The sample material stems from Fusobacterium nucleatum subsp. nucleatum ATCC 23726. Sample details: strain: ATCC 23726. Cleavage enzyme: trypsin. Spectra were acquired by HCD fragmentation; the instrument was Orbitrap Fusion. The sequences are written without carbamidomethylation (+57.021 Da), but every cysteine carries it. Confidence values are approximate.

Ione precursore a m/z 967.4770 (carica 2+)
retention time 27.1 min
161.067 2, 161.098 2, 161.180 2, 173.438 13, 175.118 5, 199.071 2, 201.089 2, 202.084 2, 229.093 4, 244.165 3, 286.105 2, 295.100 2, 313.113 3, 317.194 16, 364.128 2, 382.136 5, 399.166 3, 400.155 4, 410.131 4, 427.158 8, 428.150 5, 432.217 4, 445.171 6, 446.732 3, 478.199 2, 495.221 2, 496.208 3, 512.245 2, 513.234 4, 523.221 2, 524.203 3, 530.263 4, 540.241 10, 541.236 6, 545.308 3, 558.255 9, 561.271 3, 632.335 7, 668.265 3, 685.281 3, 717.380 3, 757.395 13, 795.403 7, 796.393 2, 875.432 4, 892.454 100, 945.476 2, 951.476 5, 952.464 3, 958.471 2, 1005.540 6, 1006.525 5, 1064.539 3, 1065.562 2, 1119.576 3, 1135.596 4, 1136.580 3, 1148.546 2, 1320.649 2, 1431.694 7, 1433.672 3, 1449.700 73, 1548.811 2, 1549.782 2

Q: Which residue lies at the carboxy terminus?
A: Arginine (R).

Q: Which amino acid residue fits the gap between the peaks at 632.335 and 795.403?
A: The distance between the peaks is 163.068, which fits the residue mass of tyrosine (Y), 163.063.

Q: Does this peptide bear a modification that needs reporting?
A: Negative.

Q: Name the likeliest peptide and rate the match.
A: AAWRESNNLPYSLDAAR, 99%

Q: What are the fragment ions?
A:
892.45: y8
1449.70: y13
317.19: y3
1431.69: y13-18
632.34: y6
795.40: y7
1005.54: y9
445.17: ESNN internal
175.12: y1
229.09: NN internal
875.43: y8-17
432.22: y4
513.23: b9-17^2+
1119.58: y10
561.27: b10-18^2+
545.31: y5
446.73: y8^2+
1320.65: y12
958.47: prec-18^2+
202.08: SN internal

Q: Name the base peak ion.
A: The ion observed at m/z 892.454 is y8. It represents the last 8 residues (PYSLDAAR), charge 1+.

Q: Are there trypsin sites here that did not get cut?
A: 1 altogether: after R4.